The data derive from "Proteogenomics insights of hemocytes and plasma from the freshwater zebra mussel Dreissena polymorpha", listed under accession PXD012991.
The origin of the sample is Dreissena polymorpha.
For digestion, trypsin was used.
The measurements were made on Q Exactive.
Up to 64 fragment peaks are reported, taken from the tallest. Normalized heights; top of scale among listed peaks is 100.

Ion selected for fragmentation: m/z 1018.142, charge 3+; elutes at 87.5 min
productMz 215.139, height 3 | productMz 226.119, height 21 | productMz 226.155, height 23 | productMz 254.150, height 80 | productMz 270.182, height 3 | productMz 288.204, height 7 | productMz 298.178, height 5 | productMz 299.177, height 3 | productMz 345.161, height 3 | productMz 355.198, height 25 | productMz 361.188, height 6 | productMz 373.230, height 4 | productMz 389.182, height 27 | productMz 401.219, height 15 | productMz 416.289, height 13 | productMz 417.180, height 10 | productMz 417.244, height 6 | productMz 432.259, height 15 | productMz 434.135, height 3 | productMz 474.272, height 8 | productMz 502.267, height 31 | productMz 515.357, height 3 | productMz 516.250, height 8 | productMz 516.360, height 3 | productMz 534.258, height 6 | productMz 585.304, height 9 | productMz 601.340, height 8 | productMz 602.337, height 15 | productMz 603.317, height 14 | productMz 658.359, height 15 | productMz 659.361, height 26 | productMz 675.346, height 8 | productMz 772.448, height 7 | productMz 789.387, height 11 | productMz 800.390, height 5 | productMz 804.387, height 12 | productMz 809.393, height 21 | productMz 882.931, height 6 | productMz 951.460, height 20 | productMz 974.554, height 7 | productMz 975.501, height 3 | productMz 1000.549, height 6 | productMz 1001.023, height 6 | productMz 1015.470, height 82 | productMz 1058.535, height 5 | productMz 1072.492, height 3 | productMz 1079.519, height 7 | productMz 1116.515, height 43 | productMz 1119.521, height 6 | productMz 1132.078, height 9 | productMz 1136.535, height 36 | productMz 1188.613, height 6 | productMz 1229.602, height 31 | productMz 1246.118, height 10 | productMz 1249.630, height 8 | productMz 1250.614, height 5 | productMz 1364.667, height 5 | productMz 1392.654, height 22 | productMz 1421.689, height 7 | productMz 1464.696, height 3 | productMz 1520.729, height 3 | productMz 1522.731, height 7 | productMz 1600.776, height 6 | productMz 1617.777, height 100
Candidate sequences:
#1 ADFTVIDGLQYFC[+57.0215]TGDIGQFEQDGSLR: 0.90
Mods: carbamidomethylation on C13; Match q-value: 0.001; Protein's organism: Dreissena polymorpha
Ion assignments: 288.204 is y2; 432.259 is y4; 675.346 is y6; 804.387 is y7; 951.460 is y8; 1079.519 is y9; 1136.535 is y10; 1249.630 is y11; 1364.667 is y12; 1421.689 is y13; 1522.731 is y14; 534.258 is b5; 1119.521 is y10-NH3; 417.180 is b4-H2O; 516.250 is b5-H2O